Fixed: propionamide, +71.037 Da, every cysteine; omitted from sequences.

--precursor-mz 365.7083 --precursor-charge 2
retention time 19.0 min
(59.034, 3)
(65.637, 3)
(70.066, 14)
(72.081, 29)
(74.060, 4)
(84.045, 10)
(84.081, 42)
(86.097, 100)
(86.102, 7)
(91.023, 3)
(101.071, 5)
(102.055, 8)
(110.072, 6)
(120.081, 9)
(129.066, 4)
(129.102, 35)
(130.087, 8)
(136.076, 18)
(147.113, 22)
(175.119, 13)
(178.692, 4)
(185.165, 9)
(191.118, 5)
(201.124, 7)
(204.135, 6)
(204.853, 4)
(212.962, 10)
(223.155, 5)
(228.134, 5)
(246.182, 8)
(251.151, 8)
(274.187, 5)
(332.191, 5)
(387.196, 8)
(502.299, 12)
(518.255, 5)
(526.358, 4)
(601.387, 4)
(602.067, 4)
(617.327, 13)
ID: LDGLQGK (confidence 90%); alternatively IDQAVGK (confidence 5%)
Mods: none | Chemical formula: C31H55N9O11 | Error: -0.1 ppm | Explained intensity: 56% | Bond coverage: 5 of 6 | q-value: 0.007 | Protein's organism: Bos taurus
Peak labels (top candidate): y1 147.113; y2 204.135; y3 332.191; y5 502.299; y6 617.327; y1-H2O 129.102; y1-NH3 130.087; a2 201.124; imm. Q-NH3 84.045; imm. K-NH3 84.081; imm. L/I 86.097; imm. Q 101.071

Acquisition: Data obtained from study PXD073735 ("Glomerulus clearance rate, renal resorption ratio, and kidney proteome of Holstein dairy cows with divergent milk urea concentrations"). The sample was obtained from Bos taurus. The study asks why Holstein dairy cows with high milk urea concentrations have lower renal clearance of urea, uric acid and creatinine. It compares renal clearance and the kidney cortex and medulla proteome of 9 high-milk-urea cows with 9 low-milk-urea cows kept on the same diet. Conditions of this sample: strain: German Holstein; material: kidney cortex and medulla; medium: total mixed ration, 15% crude protein. Digestion enzyme: trypsin. Mass spectrometer: Q Exactive HF.